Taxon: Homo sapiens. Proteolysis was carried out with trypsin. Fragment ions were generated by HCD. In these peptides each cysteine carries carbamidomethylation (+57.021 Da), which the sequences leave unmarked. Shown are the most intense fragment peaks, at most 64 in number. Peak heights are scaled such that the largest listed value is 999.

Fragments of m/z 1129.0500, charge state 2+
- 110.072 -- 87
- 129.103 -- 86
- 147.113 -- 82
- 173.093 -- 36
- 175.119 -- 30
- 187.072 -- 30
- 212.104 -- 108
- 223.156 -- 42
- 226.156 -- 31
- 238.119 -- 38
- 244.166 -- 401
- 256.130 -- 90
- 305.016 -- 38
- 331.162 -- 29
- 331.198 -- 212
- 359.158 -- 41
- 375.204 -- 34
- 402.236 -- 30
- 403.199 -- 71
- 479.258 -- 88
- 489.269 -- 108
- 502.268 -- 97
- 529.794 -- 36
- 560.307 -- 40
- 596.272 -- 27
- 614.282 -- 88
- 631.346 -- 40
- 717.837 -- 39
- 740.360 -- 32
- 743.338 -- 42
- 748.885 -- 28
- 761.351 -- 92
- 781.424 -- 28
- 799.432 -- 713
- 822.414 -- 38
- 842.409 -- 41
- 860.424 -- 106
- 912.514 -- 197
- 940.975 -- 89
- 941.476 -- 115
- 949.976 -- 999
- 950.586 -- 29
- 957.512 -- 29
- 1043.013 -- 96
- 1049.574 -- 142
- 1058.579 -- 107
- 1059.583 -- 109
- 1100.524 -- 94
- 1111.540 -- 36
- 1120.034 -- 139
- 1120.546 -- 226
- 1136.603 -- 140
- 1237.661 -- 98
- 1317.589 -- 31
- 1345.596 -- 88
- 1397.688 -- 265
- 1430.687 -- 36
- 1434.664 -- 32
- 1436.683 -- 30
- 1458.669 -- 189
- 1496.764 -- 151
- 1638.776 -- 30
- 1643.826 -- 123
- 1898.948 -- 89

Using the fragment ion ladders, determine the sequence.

From precursor m/z 1129.0500 and charge 2+, the neutral mass comes to 2256.085 Da.

Starting from water plus a proton (19.018), the y series reads from the C-terminus:
y1 147.113: +128.095 = K
y2 244.166: +97.053 = P
y3 331.198: +87.032 = S
y4 402.236: +71.038 = A
y5 489.269: +87.033 = S
y6 560.307: +71.038 = A
y7 631.346: +71.039 = A
y9 799.432: +168.086 = tentatively A + P, order unknown
y10 912.514: +113.082 = L/I
y11 1049.574: +137.060 = H
y12 1136.603: +87.029 = S
y13 1237.661: +101.058 = T
y14 1397.688: +160.027 = C(+57.02)
y15 1496.764: +99.076 = V
y16 1643.826: +147.062 = F
y 1898.948: +255.122 = a stretch that the mass alone does not identify
How far from the last y ion to MH+? 358.14 = a stretch that the mass alone does not identify

For the b series, read from the N-terminus and start from a proton (1.007):
b2 173.093: +172.086 = tentatively A + T, order unknown
b 359.158: +186.065 = tentatively W, or A + D, or E + G, order unknown
b 614.282: +255.124 = a stretch that the mass alone does not identify
b 761.351: +147.069 = F
b 860.424: +99.073 = V
b 1345.596: +485.172 = a stretch that the mass alone does not identify
b 1458.669: +113.073 = L/I

Together the steps give {172.086}{186.065}{255.124}FVCTSHL{168.086}AASASPK, with each open stretch written as its mass. Leu and Ile weigh the same, so both are written L.

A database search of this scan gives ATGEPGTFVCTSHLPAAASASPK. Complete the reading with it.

- AT: calculated 172.085, observed 172.086
- GE: calculated 186.064, observed 186.065
- PGT: calculated 255.122, observed 255.124
- PA: calculated 168.090, observed 168.086
The whole peptide comes to 2256.084 Da, against 2256.085 measured.

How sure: 99%
Assignments: 110.072 (immonium H); 129.103 (y1-H2O); 147.113 (y1); 173.093 (b2); 187.072 (internal-GE); 212.104 (b3-H2O); 226.156 (y2-H2O); 238.119 (internal-PGT-H2O); 244.166 (y2); 256.130 (internal-PGT); 331.162 (a4); 331.198 (y3); 359.158 (b4); 402.236 (y4); 403.199 (internal-PGTF); 489.269 (y5); 502.268 (internal-PGTFV); 560.307 (y6); 596.272 (b7-H2O); 614.282 (b7); 631.346 (y7); 740.360 (y15-NH3^2+); 743.338 (b8-H2O); 748.885 (y15^2+); 761.351 (b8); 781.424 (y9-H2O); 799.432 (y9); 822.414 (y16^2+); 842.409 (b9-H2O); 860.424 (b9); 912.514 (y10); 940.975 (y19-H2O^2+); 941.476 (y19-NH3^2+); 949.976 (y19^2+); 1043.013 (y21^2+); 1049.574 (y11); 1120.034 (p-H2O^2+); 1120.546 (p-NH3^2+); 1136.603 (y12); 1237.661 (y13); 1317.589 (a13); 1345.596 (b13); 1397.688 (y14); 1430.687 (a14); 1458.669 (b14); 1496.764 (y15); 1643.826 (y16); 1898.948 (y19)